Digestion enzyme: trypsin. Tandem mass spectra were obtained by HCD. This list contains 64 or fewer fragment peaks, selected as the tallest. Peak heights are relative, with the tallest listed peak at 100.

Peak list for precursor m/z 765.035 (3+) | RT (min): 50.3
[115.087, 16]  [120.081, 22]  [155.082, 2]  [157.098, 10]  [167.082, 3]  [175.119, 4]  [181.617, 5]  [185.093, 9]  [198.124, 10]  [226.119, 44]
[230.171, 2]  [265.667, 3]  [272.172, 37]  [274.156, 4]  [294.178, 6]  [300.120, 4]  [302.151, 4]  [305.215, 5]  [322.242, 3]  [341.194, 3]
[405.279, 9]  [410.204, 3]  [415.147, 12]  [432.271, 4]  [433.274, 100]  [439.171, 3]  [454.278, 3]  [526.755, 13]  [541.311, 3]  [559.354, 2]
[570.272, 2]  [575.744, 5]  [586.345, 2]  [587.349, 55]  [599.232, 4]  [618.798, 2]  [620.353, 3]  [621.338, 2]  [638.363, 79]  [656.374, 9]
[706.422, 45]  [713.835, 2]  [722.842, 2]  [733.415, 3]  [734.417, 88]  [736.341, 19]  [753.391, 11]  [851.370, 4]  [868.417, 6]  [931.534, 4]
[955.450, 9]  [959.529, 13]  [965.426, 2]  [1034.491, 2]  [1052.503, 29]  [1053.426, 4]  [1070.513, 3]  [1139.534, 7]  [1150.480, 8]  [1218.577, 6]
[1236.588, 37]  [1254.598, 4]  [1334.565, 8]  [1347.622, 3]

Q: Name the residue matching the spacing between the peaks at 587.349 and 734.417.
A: The difference is 147.068, which corresponds to phenylalanine (F), residue mass 147.068.

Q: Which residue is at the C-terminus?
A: Arginine [R].

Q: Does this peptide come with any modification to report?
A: Yes: a TMTpro tag on the N-terminus and phosphorylation on S16.

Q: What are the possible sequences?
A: (tmtpro)-QPGFPQPSPSDDPSLS(ph)PR - 99%

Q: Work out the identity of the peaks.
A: b1 433.27, b4 734.42, y6-H3PO4 638.36, b3 587.35, a4 706.42, int(PQ) 226.12, y12-H3PO4 1236.59, y2 272.17, y10-H3PO4 1052.50, imm F 120.08, y6 736.34, b6 959.53, y10-H3PO4++ 526.76, int(PSDD) 415.15, y7-H3PO4 753.39, int(PS-CO) 157.10, int(PQ-CO) 198.12, a1 405.28, y9-H3PO4 955.45, int(PS) 185.09, y10 1150.48, y12 1334.57, y11-H3PO4 1139.53, y8-H3PO4 868.42, intact tag 305.22, y10++ 575.74, y9 1053.43, int(PSD) 300.12, int(PGF) 302.15, int(PSPSDD) 599.23, a6 931.53, y1 175.12, y7 851.37, y3 439.17, int(PQPS) 410.20, y3-H3PO4 341.19, int(PS-H2O) 167.08, y4-H3PO4 454.28, y5-H3PO4 541.31, int(PG) 155.08, y11-H3PO4++ 570.27, y12-H3PO4++ 618.80, a3 559.35

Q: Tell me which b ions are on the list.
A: b1, b3, b4 and b6.

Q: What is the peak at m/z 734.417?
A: m/z 734.417: b4, the first 4 residues (QPGF), charge 1+.

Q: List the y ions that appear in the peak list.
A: y1, y2, y3, y6, y7, y9, y10 and y12.

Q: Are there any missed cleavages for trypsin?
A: Zero.